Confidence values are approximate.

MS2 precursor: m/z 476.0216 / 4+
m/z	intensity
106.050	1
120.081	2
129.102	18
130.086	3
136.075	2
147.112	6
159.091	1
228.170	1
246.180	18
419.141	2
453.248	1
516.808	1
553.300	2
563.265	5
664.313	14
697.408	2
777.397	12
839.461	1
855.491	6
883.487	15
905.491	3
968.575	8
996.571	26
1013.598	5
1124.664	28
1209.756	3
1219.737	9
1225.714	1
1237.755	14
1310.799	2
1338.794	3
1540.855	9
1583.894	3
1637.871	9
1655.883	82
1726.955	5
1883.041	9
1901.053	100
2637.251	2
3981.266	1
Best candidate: RRSVPTWLKLTSDDVK
Confidence: firm
Other candidates: none found
Modified residues: none | Theoretical neutral mass: 1900.0530 Da | Error: +2.2 ppm | Protein's organism: Bos taurus | Neutral mass: 1900.057 Da
Peak assignments:
y1: 147.11
y2: 246.18
y5: 563.27
y6: 664.31
y7: 777.40
y8: 905.49
y8++: 453.25
b6: 697.41
b7: 883.49
b8: 996.57
b9: 1124.66
b10: 1237.76
b11: 1338.79
b13: 1540.86
b14: 1655.88
y1-H2O: 129.10
y1-NH3: 130.09
y2-H2O: 228.17
y15-H2O: 1726.96
b10-H2O: 1219.74
b14-H2O: 1637.87
a7: 855.49
a8: 968.58
a10: 1209.76
a11: 1310.80
parent: 1901.05
TSDD internal: 419.14
Imm-W: 159.09

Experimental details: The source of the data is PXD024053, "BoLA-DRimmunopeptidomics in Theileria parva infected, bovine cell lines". Organism of origin: Bos taurus. No protease digestion was performed before the peptides were measured.